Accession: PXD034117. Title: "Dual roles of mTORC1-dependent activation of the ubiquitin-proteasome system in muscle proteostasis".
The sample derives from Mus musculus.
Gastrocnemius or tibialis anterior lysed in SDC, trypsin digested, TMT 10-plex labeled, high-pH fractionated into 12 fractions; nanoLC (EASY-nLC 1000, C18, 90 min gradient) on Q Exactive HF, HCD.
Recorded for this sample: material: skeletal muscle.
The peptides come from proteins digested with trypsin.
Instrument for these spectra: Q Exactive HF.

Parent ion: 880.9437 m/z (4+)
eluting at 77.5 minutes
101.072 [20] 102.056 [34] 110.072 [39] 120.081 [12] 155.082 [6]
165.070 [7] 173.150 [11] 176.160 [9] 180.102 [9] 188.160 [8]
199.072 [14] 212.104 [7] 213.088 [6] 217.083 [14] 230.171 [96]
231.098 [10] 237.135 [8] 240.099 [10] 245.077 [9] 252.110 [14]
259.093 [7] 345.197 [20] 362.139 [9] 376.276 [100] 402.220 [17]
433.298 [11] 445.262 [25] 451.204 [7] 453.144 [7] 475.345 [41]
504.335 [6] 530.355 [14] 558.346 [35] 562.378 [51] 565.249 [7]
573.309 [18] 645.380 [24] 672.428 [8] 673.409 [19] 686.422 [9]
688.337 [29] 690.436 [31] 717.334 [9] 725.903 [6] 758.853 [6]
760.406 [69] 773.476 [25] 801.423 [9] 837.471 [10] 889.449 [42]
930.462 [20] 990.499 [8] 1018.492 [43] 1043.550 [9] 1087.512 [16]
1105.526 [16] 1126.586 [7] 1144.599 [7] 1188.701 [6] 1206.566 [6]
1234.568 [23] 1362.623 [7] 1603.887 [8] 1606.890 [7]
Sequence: [+229.1629]-TNISDEESEQATEMLVHNAQNLM[+15.9949]QSVK[+229.1629] (confidence 90%); alternatively [+229.1629]-TNISDEESEQATEM[+15.9949]LVHNAQNLMQSVK[+229.1629] (confidence 5%)
Positional isomers that this scan does not fully resolve.
Modified residues: a TMT 6/10/11-plex tag on the N-terminus, oxidation on M23 and a TMT 6/10/11-plex tag on K27
Formula: C140[13C]8H244N38[15N]2O54S2
Error: +6.5 ppm
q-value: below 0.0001
From protein: Vinculin (Vcl, Q64727)
Taxon: Mus musculus
Observed mass: 3519.746 Da
Interpreted peaks, taking the likeliest candidate: imm. Q (101.072), imm. E (102.056), imm. H (110.072), int ES-H2O (199.072), int TE-H2O (213.088), int ES (217.083), intact tag (230.171), int TE (231.098), int VH (237.135), int DE (245.077), int HN (252.110), int EE (259.093), int TEM (362.139), y1 (376.276), b2 (445.262), int HNAQ (451.204), y2 (475.345), a3 (530.355), b3 (558.346), y3 (562.378), b4 (645.380), y4-H2O (672.428), y4-NH3 (673.409), y4 (690.436), b5 (760.406), y5-CH4SO (773.476), y5 (837.471), b6 (889.449), a7 (990.499), b7 (1018.492), b8-H2O (1087.512), b8 (1105.526), a9 (1206.566), b9 (1234.568), b10 (1362.623)